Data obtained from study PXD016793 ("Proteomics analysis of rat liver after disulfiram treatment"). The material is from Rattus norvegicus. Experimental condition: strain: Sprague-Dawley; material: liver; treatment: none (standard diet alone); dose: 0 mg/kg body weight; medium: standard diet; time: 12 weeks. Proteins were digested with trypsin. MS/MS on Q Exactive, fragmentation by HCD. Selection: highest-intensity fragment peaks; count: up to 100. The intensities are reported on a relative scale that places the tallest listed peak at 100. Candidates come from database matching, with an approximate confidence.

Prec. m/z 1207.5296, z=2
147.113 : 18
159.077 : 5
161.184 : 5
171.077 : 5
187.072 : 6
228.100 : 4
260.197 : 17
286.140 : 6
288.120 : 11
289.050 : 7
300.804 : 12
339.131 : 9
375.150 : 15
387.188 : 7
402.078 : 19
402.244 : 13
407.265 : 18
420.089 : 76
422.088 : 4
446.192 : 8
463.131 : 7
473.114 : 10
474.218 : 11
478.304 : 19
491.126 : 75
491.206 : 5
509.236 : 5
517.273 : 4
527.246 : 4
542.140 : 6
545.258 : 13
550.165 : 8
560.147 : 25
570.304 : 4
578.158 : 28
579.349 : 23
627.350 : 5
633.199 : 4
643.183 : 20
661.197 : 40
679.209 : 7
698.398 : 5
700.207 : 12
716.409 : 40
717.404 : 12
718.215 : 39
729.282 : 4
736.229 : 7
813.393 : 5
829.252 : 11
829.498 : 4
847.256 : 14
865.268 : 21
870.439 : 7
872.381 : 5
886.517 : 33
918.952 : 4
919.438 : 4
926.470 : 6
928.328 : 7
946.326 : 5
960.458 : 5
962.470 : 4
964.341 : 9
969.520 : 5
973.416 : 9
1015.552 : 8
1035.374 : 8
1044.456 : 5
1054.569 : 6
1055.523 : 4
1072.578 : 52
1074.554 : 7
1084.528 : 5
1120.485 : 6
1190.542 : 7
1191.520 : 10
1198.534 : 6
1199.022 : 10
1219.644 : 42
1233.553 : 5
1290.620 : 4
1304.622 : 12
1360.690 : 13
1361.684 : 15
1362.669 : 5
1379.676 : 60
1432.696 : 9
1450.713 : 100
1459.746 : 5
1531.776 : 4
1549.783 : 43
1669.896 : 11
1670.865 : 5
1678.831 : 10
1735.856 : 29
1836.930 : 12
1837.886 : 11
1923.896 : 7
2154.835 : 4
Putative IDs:
1. C[Pyro-carbamidomethyl]EM[Oxidation]ASTGEVAC[Carbamidomethyl]FGEGIHTAFLK: 0.75
Neutral mass: 2413.045 Da
Peak labels: 147.113: y1, 159.077: internal AS, 187.072: internal GE, 260.197: y2, 286.140: internal GEV, 288.120: internal TGE, 375.150: internal STGE, 387.188: internal TGEV, 402.078: b3-H2O, 407.265: y3, 420.089: b3, 463.131: a4, 473.114: b4-H2O, 478.304: y4, 491.126: b4, 550.165: a5, 560.147: b5-H2O, 578.158: b5, 579.349: y5, 661.197: b6-H2O, 679.209: b6, 698.398: y6-H2O, 716.409: y6, 718.215: b7-H2O, 736.229: b7, 829.498: y7, 847.256: b8-H2O, 865.268: b8, 886.517: y8, 918.952: y17²⁺, 946.326: b9-H2O, 962.470: y18²⁺, 964.341: b9, 1015.552: y9, 1035.374: b10, 1054.569: y10-H2O, 1072.578: y10, 1198.534: p-H2O²⁺, 1199.022: p-NH3²⁺, 1219.644: y11, 1361.684: y12-H2O, 1362.669: y12-NH3, 1379.676: y12, 1432.696: y13-H2O, 1450.713: y13, 1531.776: y14-H2O, 1549.783: y14, 1678.831: y15, 1735.856: y16, 1923.896: y18, 2154.835: b20